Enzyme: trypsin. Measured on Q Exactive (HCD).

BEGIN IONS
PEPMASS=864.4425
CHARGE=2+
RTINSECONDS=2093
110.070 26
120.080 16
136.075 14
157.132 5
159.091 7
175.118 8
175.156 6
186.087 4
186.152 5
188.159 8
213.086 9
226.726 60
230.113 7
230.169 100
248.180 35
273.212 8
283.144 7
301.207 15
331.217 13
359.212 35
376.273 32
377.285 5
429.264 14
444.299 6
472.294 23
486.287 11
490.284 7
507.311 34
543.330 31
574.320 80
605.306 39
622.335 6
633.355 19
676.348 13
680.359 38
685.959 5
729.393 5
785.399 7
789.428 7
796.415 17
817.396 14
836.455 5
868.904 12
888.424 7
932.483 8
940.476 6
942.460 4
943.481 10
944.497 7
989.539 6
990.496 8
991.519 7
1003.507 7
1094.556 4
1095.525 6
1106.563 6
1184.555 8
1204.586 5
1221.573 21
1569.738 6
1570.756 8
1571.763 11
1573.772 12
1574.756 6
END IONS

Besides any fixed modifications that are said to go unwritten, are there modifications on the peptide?
Yes. Modification(s): a TMT 6/10/11-plex tag on the N-terminus and a TMT 6/10/11-plex tag on K10.

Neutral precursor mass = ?
In daltons, 1726.870, from (m/z − 1.00728) × 2.

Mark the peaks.
whole tag = 230.169; y_3-NH3 = 605.306; y_2 = 507.311; y_1 = 376.273; b_8 = 1221.573; b_4 = 633.355; b_5 = 796.415; F immonium = 120.080; b_1 = 301.207; b_2 = 429.264; Y immonium = 136.075; b_3 = 486.287; b_6 = 943.481; a_1 = 273.212; y_5 = 932.483; b_6 iso1 = 944.497; y_2-NH3 = 490.284; y_4 = 785.399; y_6 = 1095.525; y_3 = 622.335; b_7 = 1106.563

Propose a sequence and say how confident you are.
[+229.1629]-AQGFYFYDMK[+229.1629]
Posterior probability: 99%
Runners-up: none found

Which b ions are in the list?
b1, b2, b3, b4, b5, b6, b7 and b8.

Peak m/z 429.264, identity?
The ion b_2 accounts for m/z 429.264: the first 2 residues (AQ), charge 1+.

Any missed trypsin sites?
It has none.